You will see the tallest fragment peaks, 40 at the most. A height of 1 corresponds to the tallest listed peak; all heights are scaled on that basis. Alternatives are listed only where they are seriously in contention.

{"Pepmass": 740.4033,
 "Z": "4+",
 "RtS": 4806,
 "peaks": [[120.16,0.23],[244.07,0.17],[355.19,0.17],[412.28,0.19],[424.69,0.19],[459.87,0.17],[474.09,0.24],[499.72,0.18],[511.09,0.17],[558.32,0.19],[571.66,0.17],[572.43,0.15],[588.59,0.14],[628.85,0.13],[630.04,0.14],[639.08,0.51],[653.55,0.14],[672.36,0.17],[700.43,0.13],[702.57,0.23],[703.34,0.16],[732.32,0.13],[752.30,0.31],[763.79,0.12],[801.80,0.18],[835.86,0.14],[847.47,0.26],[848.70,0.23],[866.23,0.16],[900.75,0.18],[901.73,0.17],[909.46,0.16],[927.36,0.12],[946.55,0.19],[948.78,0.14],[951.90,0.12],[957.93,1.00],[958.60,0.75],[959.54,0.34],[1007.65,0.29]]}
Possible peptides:
* GSKGELQFVVPSQVVVEFKDGAVSVQPK - 0.90
Formula: C134H216N34O41 | Mass error: -0.7 ppm | Explained intensity: 41% | Residues whose order the peaks leave open: G1-Q7, S12-V14, V16-E17, F18-V23, S24-Q26, P27-K28
Identified fragments: 120.16 = Imm-F, 244.07 = y2, 355.19 = y3-NH3, 558.32 = y5, 588.59 = y11^2, 639.08 = y18^3, 700.43 = b7, 702.57 = y13^2, 752.30 = y14^2, 847.47 = b8, 909.46 = y17^2, 946.55 = b9, 957.93 = y18^2

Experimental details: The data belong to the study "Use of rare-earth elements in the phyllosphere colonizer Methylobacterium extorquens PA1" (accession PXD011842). The analysed material came from Methylorubrum extorquens PA1. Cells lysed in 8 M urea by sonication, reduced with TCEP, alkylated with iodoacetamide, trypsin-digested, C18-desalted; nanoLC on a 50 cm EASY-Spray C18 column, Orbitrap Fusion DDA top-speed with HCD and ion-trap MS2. Recorded for this sample: strain: PA1; material: bacterial cells. The protein sample was treated with trypsin for digestion. These are HCD spectra acquired on Orbitrap Fusion. The fragment scans are low resolution (about ±0.5 m/z).